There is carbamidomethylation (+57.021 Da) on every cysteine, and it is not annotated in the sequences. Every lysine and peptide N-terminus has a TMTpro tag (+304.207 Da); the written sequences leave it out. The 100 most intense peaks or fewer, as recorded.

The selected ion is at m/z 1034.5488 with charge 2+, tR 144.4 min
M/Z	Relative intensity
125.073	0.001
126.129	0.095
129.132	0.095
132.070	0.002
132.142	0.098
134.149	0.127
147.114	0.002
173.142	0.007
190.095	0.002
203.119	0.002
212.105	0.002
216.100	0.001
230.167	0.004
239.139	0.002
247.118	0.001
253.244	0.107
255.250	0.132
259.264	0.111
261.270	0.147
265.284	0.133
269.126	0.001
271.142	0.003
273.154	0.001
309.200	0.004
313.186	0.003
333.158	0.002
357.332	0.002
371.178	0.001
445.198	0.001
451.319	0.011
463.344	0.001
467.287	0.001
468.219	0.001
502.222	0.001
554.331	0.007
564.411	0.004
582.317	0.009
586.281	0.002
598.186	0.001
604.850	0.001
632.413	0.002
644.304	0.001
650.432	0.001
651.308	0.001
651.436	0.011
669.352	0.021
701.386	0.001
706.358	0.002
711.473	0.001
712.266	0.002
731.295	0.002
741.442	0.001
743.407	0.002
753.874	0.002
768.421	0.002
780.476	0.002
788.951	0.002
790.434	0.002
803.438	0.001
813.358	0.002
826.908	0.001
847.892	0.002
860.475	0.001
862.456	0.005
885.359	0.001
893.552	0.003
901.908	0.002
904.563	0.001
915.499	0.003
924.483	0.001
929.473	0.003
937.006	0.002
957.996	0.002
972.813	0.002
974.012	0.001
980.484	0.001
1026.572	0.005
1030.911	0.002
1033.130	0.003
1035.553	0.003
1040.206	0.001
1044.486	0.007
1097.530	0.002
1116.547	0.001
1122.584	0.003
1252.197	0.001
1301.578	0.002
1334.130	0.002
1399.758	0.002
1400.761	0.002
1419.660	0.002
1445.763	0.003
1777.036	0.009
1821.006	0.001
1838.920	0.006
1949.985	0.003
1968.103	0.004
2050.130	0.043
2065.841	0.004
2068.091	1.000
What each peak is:
| m/z | ion |
|---|---|
| 451.319 | y1 |
| 564.411 | y2 |
| 651.436 | y3 |
| 780.476 | y4 |
| 893.552 | y5 |
| 1399.758 | y9 |
| 582.317 | b2 |
| 669.352 | b3 |
| 929.473 | b5 |
| 1044.486 | b6 |
| 1122.584 | y7-NH3 |
| 554.331 | a2 |
| 2068.091 | precursor |
| 126.129 | reporter |
| 129.132 | reporter |
| 132.142 | reporter |
| 134.149 | reporter |
| 1400.761 | y9 iso1 |
Likeliest peptide: NYSPYDMLESIK
How sure: 90%
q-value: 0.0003 | Protein match: Annexin (Anxa2, A0A8C2QG32) | Taxon: Cricetulus griseus | Residues whose order the peaks leave open: N1-Y2, P4-Y5

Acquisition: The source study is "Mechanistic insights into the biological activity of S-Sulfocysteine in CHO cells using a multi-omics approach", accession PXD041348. Biological source: Cricetulus griseus. Recorded for this sample: run type: fraction series; strain: CHO-K1 GS; material: cells; extract: tryptic peptides, high pH reversed-phase fraction; fraction: fraction 3. The protease here was trypsin. Acquisition instrument: timsTOF Pro.